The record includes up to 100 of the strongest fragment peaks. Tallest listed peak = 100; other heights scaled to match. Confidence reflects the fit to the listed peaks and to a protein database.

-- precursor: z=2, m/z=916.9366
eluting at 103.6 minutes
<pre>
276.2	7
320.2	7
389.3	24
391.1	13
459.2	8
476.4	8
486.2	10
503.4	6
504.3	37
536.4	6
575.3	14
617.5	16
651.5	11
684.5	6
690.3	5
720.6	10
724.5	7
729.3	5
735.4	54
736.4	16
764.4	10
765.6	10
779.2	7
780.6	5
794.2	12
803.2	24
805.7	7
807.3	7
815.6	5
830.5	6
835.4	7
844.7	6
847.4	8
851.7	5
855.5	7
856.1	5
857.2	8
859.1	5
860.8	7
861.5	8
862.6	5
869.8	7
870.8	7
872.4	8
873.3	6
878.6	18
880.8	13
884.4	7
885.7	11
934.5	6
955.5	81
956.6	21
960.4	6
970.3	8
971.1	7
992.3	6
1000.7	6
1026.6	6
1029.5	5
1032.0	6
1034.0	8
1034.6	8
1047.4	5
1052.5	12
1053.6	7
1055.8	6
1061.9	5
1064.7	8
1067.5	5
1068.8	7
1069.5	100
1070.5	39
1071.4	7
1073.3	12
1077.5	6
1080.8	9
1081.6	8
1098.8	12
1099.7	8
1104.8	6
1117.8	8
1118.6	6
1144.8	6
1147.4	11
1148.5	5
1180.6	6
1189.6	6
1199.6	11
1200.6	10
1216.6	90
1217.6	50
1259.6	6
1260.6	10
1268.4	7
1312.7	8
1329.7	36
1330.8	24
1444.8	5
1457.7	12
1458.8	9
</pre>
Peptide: IDFGALFNGYC(+57.02)ADITR
P(correct): 99%
Alternatives: none
PTMs: carbamidomethylation on C11
Elemental formula: C82H121N21O25S
Calculated mass: 1831.8563 Da
Precursor error: +1.3 ppm
Matched intensity: 61%
Cleavages seen: 10 of 15
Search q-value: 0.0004
Source protein: Xaa-pro aminopeptidase (pepP, Q5ZZM7)
Protein positions: 206-221
Neutral mass: 1831.859 Da
Residues the ladder does not order: I1-D2, G4-A5, G9-Y10, A12-D13, T15-R16
Fragment assignments: y9 at 1069.5; y10 at 1216.6; y8 at 955.5; y6 at 735.4; y10 13C at 1217.6; y9 13C at 1070.5; y4 or b5 at 504.3; y11 at 1329.7; y14++ at 803.2; y11 13C at 1330.8; y3 at 389.3; y8 13C at 956.6; b8 at 878.6; b6 at 617.5; y5 at 575.3; y13 at 1457.7; b10 at 1098.8; y9-NH3 at 1052.5; y10-NH3 at 1199.6; b5-H2O or y4-H2O at 486.2; y10-NH3 13C at 1200.6; y13-H2O++ at 720.6; b7 at 764.4; y13 13C at 1458.8; b12-NH3 or y11-NH3 at 1312.7; b8-NH3 at 861.5; a5 at 476.4; b10 13C at 1099.7; y9-NH3 13C at 1053.6; y2 at 276.2; b8-NH3 13C at 862.6; b13 at 1444.8

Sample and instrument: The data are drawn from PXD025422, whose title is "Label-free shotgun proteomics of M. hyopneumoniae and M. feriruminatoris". The study's record names Mesomycoplasma hyopneumoniae 232 and Mycoplasma feriruminatoris. Recorded for this sample: strain: 232; material: cells; medium: Hayflick medium without glucose with 0.5% sodium pyruvate; time: 48 h growth. Digested with trypsin. Peptides were fragmented with CID and the spectra were recorded on LTQ Orbitrap Velos. Low-resolution MS/MS; allow 0.5 m/z on fragment masses.